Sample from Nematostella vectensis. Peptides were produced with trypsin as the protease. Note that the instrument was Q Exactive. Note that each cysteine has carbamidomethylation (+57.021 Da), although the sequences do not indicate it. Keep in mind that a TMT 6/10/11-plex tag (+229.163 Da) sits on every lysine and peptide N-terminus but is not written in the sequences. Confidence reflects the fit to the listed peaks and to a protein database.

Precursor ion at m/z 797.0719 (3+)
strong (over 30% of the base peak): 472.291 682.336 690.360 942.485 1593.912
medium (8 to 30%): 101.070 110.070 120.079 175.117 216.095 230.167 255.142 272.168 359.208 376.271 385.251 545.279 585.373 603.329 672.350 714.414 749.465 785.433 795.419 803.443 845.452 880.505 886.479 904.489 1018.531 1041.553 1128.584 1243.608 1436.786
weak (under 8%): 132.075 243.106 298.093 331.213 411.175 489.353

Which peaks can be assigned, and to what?
y(1) = 175.12; y(2) = 272.17; y(3) = 385.25; y(4) = 545.28; y(5) = 682.34; y(6) = 795.42; y(7) = 942.49; y(8) = 1041.55; y(9) = 1128.58; y(10) = 1243.61; b(1) = 359.21; b(2) = 472.29; b(3) = 603.33; b(4) = 690.36; b(5) = 803.44; b(6) = 904.49; b(7) = 1018.53; y(2)-17 = 255.14; b(4)-18 = 672.35; b(5)-18 = 785.43; b(6)-18 = 886.48; a(1) = 331.21; int. TN = 216.10; int. NQ = 243.11; int. HC = 298.09; int. LHC = 411.18; Imm-Q = 101.07; Imm-H = 110.07; Imm-F = 120.08; tag ion = 230.17

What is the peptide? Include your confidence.
ELMSLTNQDSVFLHCLPR
Probability correct: 99%

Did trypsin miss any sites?
No, none.

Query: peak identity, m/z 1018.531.
Peak m/z 1018.531 -> b(7): the first 7 residues (ELMSLTN), charge 1+.